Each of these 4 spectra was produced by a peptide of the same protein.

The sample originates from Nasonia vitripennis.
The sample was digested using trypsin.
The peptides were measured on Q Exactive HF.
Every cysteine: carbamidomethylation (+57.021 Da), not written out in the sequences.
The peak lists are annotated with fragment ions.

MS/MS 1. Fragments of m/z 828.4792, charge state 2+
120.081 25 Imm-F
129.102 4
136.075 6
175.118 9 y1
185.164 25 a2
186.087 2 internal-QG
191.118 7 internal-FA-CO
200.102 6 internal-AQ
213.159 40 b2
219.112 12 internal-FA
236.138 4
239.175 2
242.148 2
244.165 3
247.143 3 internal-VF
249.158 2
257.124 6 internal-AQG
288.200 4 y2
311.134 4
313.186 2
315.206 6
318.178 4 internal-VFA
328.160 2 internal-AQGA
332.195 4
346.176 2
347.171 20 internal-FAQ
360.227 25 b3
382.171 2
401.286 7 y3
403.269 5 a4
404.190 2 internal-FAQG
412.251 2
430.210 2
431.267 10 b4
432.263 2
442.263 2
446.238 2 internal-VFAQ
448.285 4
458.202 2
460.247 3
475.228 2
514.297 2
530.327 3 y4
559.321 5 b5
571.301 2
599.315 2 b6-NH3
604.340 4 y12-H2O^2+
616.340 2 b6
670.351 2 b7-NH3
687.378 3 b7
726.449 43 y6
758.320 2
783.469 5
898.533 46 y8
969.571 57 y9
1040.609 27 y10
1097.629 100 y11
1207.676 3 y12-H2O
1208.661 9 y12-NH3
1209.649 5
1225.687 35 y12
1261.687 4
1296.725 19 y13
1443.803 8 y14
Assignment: LVFAQGAAATPVELLR - secure

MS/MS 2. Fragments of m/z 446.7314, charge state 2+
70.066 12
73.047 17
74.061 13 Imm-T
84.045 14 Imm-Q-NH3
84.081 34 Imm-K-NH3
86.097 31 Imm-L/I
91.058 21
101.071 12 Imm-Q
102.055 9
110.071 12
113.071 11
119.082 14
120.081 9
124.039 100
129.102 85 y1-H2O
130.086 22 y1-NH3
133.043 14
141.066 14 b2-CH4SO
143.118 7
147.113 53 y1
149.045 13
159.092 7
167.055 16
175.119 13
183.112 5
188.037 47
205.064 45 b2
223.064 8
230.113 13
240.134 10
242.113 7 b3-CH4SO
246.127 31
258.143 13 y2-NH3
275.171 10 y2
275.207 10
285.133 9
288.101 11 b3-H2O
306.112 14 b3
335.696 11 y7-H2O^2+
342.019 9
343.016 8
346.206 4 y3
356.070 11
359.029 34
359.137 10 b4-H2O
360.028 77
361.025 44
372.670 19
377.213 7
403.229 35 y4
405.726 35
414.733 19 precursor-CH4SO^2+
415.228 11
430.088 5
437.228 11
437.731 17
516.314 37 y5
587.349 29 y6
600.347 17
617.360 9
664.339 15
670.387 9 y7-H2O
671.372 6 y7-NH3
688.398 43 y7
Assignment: GM(ox)TALGAQK - secure

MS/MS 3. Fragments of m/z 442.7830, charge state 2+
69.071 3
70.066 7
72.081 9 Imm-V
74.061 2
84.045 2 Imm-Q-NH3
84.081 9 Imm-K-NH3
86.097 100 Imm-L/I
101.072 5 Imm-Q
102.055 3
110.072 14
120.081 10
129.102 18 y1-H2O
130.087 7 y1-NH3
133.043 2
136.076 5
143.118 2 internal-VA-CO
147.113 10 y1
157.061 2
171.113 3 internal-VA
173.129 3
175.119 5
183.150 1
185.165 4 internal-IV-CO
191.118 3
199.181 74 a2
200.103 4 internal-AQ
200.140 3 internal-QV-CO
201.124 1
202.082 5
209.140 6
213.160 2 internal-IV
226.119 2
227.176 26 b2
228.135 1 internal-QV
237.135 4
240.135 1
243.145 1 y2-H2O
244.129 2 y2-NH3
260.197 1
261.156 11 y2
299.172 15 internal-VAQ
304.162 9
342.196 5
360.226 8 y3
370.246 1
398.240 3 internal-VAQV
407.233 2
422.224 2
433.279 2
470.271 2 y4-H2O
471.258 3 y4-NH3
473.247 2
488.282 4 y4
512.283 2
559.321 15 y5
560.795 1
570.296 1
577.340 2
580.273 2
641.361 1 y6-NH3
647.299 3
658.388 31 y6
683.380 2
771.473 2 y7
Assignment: IIVAQVNK - secure

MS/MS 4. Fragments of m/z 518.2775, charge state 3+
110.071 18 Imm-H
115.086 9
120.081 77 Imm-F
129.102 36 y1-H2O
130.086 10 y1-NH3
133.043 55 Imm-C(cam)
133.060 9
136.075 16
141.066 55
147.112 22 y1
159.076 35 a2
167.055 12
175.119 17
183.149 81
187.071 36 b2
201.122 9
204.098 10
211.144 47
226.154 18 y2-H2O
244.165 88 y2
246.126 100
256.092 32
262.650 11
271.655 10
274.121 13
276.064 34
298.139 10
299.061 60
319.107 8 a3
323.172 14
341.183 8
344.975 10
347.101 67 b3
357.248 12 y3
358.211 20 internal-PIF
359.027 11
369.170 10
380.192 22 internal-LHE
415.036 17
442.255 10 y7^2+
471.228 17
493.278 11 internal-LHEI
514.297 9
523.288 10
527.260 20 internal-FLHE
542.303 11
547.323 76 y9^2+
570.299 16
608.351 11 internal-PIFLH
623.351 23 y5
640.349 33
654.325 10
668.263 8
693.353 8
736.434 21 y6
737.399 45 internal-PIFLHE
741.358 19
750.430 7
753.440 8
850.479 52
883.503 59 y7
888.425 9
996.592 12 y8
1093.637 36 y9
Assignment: ADCIPIFLHEIPK - secure

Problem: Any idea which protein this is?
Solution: Acetyl-CoA hydrolase (A0A7M7QU47).

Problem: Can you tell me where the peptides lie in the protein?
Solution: LVFAQGAAATPVELLR (65-80), GMTALGAQK (81-89), ADCIPIFLHEIPK (136-148), IIVAQVNK (191-198).

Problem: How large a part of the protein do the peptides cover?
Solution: The peptides include 46 of the 481 residues of the protein (10%).